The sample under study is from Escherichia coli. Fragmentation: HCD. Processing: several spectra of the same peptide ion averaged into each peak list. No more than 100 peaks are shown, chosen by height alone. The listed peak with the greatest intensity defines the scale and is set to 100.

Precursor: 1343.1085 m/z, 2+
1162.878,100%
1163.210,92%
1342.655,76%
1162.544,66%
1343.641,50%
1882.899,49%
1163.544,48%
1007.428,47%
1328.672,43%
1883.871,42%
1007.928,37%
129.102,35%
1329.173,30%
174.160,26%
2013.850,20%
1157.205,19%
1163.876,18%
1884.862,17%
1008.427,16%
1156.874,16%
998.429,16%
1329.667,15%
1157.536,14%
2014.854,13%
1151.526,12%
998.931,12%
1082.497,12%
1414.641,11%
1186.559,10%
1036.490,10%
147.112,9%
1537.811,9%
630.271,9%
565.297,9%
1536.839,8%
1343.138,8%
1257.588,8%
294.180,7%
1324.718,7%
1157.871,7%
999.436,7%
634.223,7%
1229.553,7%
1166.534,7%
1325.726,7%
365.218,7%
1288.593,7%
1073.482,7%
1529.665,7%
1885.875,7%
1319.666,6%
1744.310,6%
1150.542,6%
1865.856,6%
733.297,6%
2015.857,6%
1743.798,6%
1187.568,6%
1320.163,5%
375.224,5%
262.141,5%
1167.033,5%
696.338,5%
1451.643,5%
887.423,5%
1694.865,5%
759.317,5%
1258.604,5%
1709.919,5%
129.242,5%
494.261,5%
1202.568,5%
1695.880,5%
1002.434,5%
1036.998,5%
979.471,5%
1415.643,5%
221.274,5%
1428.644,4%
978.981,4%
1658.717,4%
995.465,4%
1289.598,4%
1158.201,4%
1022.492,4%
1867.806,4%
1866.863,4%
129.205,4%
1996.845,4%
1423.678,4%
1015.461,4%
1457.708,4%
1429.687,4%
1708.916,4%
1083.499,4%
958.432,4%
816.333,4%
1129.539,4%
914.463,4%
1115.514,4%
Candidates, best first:
1. DAIATVNK(+86.00)QEDANFSNNAMAEAFK: very likely
Elemental formula: C113H173N31O43S; Theoretical neutral mass: 2684.2024 Da; Backbone bonds with an ion: 12 of 23; Protein match: Small ribosomal subunit protein bS1 (rpsA, P0AG67); Location: 529-552; Species: Escherichia coli
Assignments: y1-H2O at 129.102, y10 at 1082.497, y13 at 1414.641, y1 at 147.112, y5 at 565.297, y2 at 294.180, y11 at 1229.553, y3 at 365.218, y14 at 1529.665, y6 at 696.338, y4 at 494.261, y13 iso1 at 1415.643, y15 at 1658.717, y9 at 995.465, y10 iso1 at 1083.499